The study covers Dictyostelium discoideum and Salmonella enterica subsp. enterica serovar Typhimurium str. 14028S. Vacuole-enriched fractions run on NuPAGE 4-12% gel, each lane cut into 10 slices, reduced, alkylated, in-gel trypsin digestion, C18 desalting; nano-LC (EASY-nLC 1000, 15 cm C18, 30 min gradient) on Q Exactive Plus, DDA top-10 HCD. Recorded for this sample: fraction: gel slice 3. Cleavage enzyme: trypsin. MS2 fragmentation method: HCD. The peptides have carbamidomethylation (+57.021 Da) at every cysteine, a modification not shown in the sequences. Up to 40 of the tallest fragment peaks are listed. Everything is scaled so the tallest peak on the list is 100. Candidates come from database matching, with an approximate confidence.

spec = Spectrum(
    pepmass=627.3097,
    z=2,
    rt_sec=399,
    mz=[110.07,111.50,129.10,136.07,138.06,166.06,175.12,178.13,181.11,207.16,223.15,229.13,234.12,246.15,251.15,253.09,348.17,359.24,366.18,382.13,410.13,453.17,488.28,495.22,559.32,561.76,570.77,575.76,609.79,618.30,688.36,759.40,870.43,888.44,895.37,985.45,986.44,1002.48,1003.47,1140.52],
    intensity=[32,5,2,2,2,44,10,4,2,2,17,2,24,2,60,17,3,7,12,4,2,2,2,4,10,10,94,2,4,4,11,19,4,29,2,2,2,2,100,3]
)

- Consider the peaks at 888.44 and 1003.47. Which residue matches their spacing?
  Observed 115.03, residue mass 115.03, matched to aspartate (D).

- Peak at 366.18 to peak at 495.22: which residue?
  With a residue mass of 129.04, glutamate (E) matches the gap of 129.04.

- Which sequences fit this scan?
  {"IHDEAQ[Deamidated]AELAR": "99%"}

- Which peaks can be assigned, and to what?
  y1	175.12
y2	246.15
y3	359.24
y4	488.28
y5	559.32
y6	688.36
y7	759.40
y8	888.44
y9	1003.47
y10	1140.52
y10²⁺	570.77
b2	251.15
b3	366.18
b4	495.22
b8	895.37
y2-NH3	229.13
y8-H2O	870.43
y9-H2O	985.45
y9-NH3	986.44
y10-H2O²⁺	561.76
b3-H2O	348.17
a2	223.15
precursor-H2O²⁺	618.30
internal HD	253.09
internal HDE	382.13
internal HDEA	453.17
Imm-H	110.07

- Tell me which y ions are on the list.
  y1, y2, y3, y4, y5, y6, y7, y8, y9 and y10.

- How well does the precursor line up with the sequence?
  Calc. m/z 627.3097, error +0.1 ppm.

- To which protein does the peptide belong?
  Major vault protein alpha (mvpA, P34118, Dictyostelium discoideum), residues 667 to 677.

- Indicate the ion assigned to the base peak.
  The peak at m/z 1003.47 comes from y9, that is, the last 9 residues (DEAQAELAR), charge 1+.